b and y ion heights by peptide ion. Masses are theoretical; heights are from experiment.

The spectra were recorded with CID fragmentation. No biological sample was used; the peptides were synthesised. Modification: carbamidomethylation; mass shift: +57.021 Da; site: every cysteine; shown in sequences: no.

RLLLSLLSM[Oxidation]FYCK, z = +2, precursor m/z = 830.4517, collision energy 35
307.143 ... 36 y2+
348.742 ... 1 b6++
383.277 ... 4 b3+
405.284 ... 4 b7++
426.175 ... 1 y6++
448.800 ... 1 b8++
470.207 ... 27 y3+
496.361 ... 17 b4+
522.318 ... 4 b9++
539.259 ... 5 y8++
583.393 ... 14 b5+
595.852 ... 6 b10++
617.275 ... 30 y4+
639.317 ... 3 y10++
677.384 ... 11 b11++
696.477 ... 32 b6+
757.399 ... 17 b12++
764.311 ... 20 y5+
809.561 ... 100 b7+
851.343 ... 28 y6+
896.593 ... 29 b8+
964.427 ... 21 y7+
1043.628 ... 33 b9+
1077.511 ... 9 y8+
1164.543 ... 16 y9+
1190.697 ... 47 b10+
1277.627 ... 5 y10+
1353.760 ... 73 b11+
1390.711 ... 2 y11+
1503.795 ... 6 y12+
1513.791 ... 25 b12+

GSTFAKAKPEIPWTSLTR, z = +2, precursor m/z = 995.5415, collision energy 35
389.251 ... 3 y3+
393.177 ... 1 b4+
464.214 ... 2 b5+
476.283 ... 2 y4+
509.272 ... 2 b10++
551.798 ... 1 y9++
577.330 ... 1 y5+
592.309 ... 3 b6+
600.325 ... 2 y10++
614.340 ... 1 b12++
663.346 ... 22 b7+
664.372 ... 2 y11++
707.380 ... 2 b13++
757.904 ... 1 b14++
763.938 ... 8 y13++
791.441 ... 14 b8+
799.457 ... 2 y14++
801.420 ... 2 b15++
857.962 ... 3 b16++
860.462 ... 21 y7+
872.991 ... 9 y15++
888.494 ... 6 b9+
908.486 ... 5 b17++
923.515 ... 8 y16++
967.031 ... 24 y17++
973.547 ... 52 y8+
1017.536 ... 4 b10+
1102.589 ... 3 y9+
1130.620 ... 14 b11+
1199.642 ... 100 y10+
1227.673 ... 1 b12+
1327.737 ... 26 y11+
1398.774 ... 24 y12+
1413.753 ... 3 b13+
1514.800 ... 1 b14+
1526.869 ... 4 y13+
1597.906 ... 1 y14+
1601.832 ... 2 b15+
1714.916 ... 3 b16+
1815.964 ... 2 b17+
1846.022 ... 1 y16+

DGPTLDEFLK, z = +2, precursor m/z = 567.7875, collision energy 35
173.056 ... 1 b2+
260.197 ... 3 y2+
270.108 ... 1 b3+
326.171 ... 1 y5++
371.156 ... 4 b4+
407.265 ... 5 y3+
433.237 ... 1 y7++
481.763 ... 100 y8++
484.240 ... 13 b5+
510.274 ... 10 y9++
536.308 ... 7 y4+
599.267 ... 3 b6+
651.335 ... 64 y5+
728.310 ... 2 b7+
764.419 ... 26 y6+
865.467 ... 8 y7+
875.378 ... 3 b8+
962.519 ... 2 y8+
988.462 ... 10 b9+
1019.541 ... 1 y9+

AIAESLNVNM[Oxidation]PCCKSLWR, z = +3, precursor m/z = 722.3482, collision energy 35
256.166 ... 2 b3+
281.161 ... 1 y4++
345.208 ... 1 y5++
361.198 ... 1 y2+
385.208 ... 5 b4+
425.224 ... 1 y6++
472.240 ... 2 b5+
474.282 ... 1 y3+
505.239 ... 1 y7++
553.765 ... 16 y8++
561.314 ... 1 y4+
585.324 ... 5 b6+
627.283 ... 5 y9++
684.305 ... 32 y10++
689.409 ... 1 y5+
699.367 ... 3 b7+
733.839 ... 12 y11++
790.860 ... 35 y12++
798.436 ... 7 b8+
846.381 ... 1 b15++
847.402 ... 20 y13++
849.440 ... 1 y6+
890.918 ... 38 y14++
902.923 ... 1 b16++
912.479 ... 1 b9+
955.440 ... 26 y15++
990.958 ... 100 y16++
995.963 ... 1 b17++
1009.471 ... 1 y7+
1059.514 ... 5 b10+
1106.523 ... 1 y8+
1156.567 ... 1 b11+
1253.559 ... 1 y9+
1316.597 ... 1 b12+
1367.602 ... 1 y10+

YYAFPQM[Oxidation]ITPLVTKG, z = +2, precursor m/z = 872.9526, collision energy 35
305.182 ... 7 y3+
327.134 ... 17 b2+
398.171 ... 28 b3+
404.250 ... 4 y4+
414.763 ... 1 y8++
488.281 ... 1 y9++
517.334 ... 16 y5+
545.239 ... 12 b4+
552.310 ... 1 y10++
600.836 ... 33 y11++
614.387 ... 28 y6+
642.292 ... 3 b5+
674.371 ... 48 y12++
709.889 ... 12 y13++
715.435 ... 13 y7+
770.351 ... 2 b6+
791.421 ... 2 y14++
828.519 ... 4 y8+
835.437 ... 1 b14++
917.386 ... 2 b7+
975.554 ... 4 y9+
1030.470 ... 8 b8+
1103.613 ... 3 y10+
1131.518 ... 15 b9+
1200.666 ... 100 y11+
1228.571 ... 1 b10+
1341.655 ... 5 b11+
1347.734 ... 12 y12+
1418.771 ... 5 y13+
1440.723 ... 13 b12+
1541.771 ... 3 b13+
1581.834 ... 1 y14+
1669.866 ... 1 b14+

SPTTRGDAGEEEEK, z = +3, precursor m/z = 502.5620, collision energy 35
147.113 ... 1 y1+
185.092 ... 18 b2+
203.103 ... 1 y3++
267.624 ... 1 y4++
272.148 ... 1 b5++
276.155 ... 7 y2+
286.140 ... 1 b3+
300.659 ... 2 b6++
332.145 ... 1 y5++
358.172 ... 28 b7++
360.656 ... 5 y6++
387.187 ... 2 b4+
393.691 ... 4 b8++
396.175 ... 1 y7++
405.198 ... 2 y3+
422.201 ... 10 b9++
453.688 ... 3 y8++
482.199 ... 4 y9++
486.723 ... 7 b10++
534.241 ... 4 y4+
543.289 ... 1 b5+
551.244 ... 2 b11++
560.249 ... 4 y10++
600.310 ... 1 b6+
610.773 ... 11 y11++
615.765 ... 11 b12++
661.297 ... 100 y12++
663.283 ... 2 y5+
680.287 ... 3 b13++
709.823 ... 9 y13++
715.337 ... 1 b7+
720.305 ... 9 y6+
786.374 ... 2 b8+
791.342 ... 31 y7+
843.396 ... 1 b9+
906.369 ... 1 y8+
963.390 ... 1 y9+
972.438 ... 1 b10+
1101.481 ... 1 b11+
1119.491 ... 1 y10+
1230.523 ... 1 b12+

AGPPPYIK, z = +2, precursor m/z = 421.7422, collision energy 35
129.066 ... 1 b2+
147.113 ... 1 y1+
226.119 ... 2 b3+
260.197 ... 1 y2+
309.186 ... 1 y5++
323.171 ... 1 b4+
357.713 ... 100 y6++
386.224 ... 5 y7++
520.313 ... 1 y4+
583.287 ... 1 b6+
617.366 ... 9 y5+
696.372 ... 3 b7+
714.419 ... 5 y6+
771.440 ... 1 y7+

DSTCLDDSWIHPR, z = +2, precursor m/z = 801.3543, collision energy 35
272.172 ... 48 y2+
304.114 ... 1 b3+
398.217 ... 1 y6++
409.231 ... 65 y3+
455.730 ... 1 y7++
464.145 ... 3 b4+
513.244 ... 4 y8++
522.315 ... 23 y4+
569.786 ... 1 y9++
577.229 ... 8 b5+
649.801 ... 26 y10++
692.256 ... 14 b6+
700.325 ... 29 y11++
708.394 ... 40 y5+
714.298 ... 3 b12++
743.841 ... 71 y12++
795.426 ... 42 y6+
807.283 ... 1 b7+
894.315 ... 6 b8+
910.453 ... 46 y7+
1025.480 ... 63 y8+
1080.394 ... 12 b9+
1138.564 ... 25 y9+
1193.478 ... 20 b10+
1298.595 ... 9 y10+
1330.537 ... 100 b11+
1399.642 ... 1 y11+
1427.590 ... 6 b12+

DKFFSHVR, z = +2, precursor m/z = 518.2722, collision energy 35
175.119 ... 9 y1+
244.129 ... 13 b2+
274.187 ... 6 y2+
313.153 ... 1 b5++
323.177 ... 2 y5++
391.198 ... 22 b3+
396.711 ... 10 y6++
411.246 ... 11 y3+
431.216 ... 5 b7++
460.759 ... 84 y7++
498.278 ... 44 y4+
538.266 ... 8 b4+
625.298 ... 4 b5+
645.347 ... 84 y5+
762.357 ... 4 b6+
792.415 ... 100 y6+
861.425 ... 8 b7+
920.510 ... 1 y7+

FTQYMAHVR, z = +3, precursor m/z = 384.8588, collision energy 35
175.119 ... 4 y1+
206.127 ... 3 y3++
241.645 ... 4 y4++
249.123 ... 33 b2+
274.187 ... 5 y2+
307.166 ... 6 y5++
377.182 ... 2 b3+
388.697 ... 2 y6++
411.246 ... 8 y3+
440.195 ... 2 b7++
452.727 ... 68 y7++
482.283 ... 13 y4+
489.729 ... 6 b8++
503.250 ... 100 y8++
540.245 ... 4 b4+
613.324 ... 6 y5+
671.286 ... 2 b5+
742.323 ... 1 b6+
776.387 ... 4 y6+
879.382 ... 1 b7+

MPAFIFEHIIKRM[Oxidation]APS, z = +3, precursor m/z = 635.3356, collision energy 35
203.103 ... 2 y2+
229.101 ... 1 b2+
289.142 ... 1 y5++
300.138 ... 4 b3+
353.189 ... 1 y6++
409.731 ... 1 y7++
421.175 ... 1 y4+
447.206 ... 3 b4+
466.273 ... 1 y8++
487.234 ... 2 b8++
534.803 ... 10 y9++
543.776 ... 3 b9++
560.290 ... 4 b5+
577.276 ... 2 y5+
599.324 ... 7 y10++
600.318 ... 4 b10++
664.365 ... 1 b11++
672.858 ... 14 y11++
705.371 ... 3 y6+
707.359 ... 1 b6+
729.400 ... 27 y12++
742.416 ... 1 b12++
802.935 ... 32 y13++
815.933 ... 1 b13++
818.455 ... 3 y7+
836.401 ... 1 b7+
838.453 ... 52 y14++
851.452 ... 4 b14++
886.979 ... 100 y15++
899.978 ... 1 b15++
931.539 ... 1 y8+
973.460 ... 1 b8+
1068.598 ... 3 y9+
1086.544 ... 1 b9+
1197.641 ... 1 y10+
1199.628 ... 1 b10+

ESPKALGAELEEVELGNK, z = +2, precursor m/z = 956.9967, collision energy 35
314.135 ... 1 b3+
318.177 ... 3 y3+
431.261 ... 12 y4+
442.230 ... 2 b4+
513.267 ... 5 b5+
515.774 ... 1 y9++
560.304 ... 13 y5+
563.293 ... 2 b11++
580.296 ... 4 y10++
615.814 ... 2 y11++
626.351 ... 9 b6+
627.814 ... 2 b12++
644.325 ... 3 y12++
659.372 ... 9 y6+
677.348 ... 4 b13++
683.372 ... 2 b7+
736.386 ... 2 y14++
741.870 ... 11 b14++
754.409 ... 3 b8+
788.415 ... 14 y7+
798.412 ... 2 b15++
800.433 ... 4 y15++
826.923 ... 2 b16++
848.959 ... 100 y16++
883.452 ... 10 b9+
883.944 ... 10 b17++
892.475 ... 22 y17++
917.457 ... 17 y8+
996.536 ... 4 b10+
1030.542 ... 17 y9+
1125.579 ... 5 b11+
1159.584 ... 21 y10+
1230.621 ... 15 y11+
1254.621 ... 3 b12+
1287.643 ... 67 y12+
1353.690 ... 8 b13+
1400.727 ... 33 y13+
1471.764 ... 24 y14+
1482.732 ... 7 b14+
1595.816 ... 6 b15+
1599.859 ... 1 y15+
1652.838 ... 2 b16+
1696.912 ... 1 y16+
1766.881 ... 1 b17+
1783.944 ... 1 y17+

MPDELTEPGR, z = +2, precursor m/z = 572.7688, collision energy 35
175.119 ... 2 y1+
229.101 ... 4 b2+
232.140 ... 1 y2+
280.145 ... 1 y5++
329.193 ... 54 y3+
336.687 ... 1 y6++
344.127 ... 9 b3+
458.236 ... 24 y4+
473.170 ... 19 b4+
507.249 ... 100 y9++
559.283 ... 71 y5+
586.254 ... 12 b5+
672.367 ... 35 y6+
687.302 ... 7 b6+
801.410 ... 19 y7+
816.344 ... 21 b7+
913.397 ... 1 b8+
916.437 ... 28 y8+
970.419 ... 1 b9+
1013.490 ... 27 y9+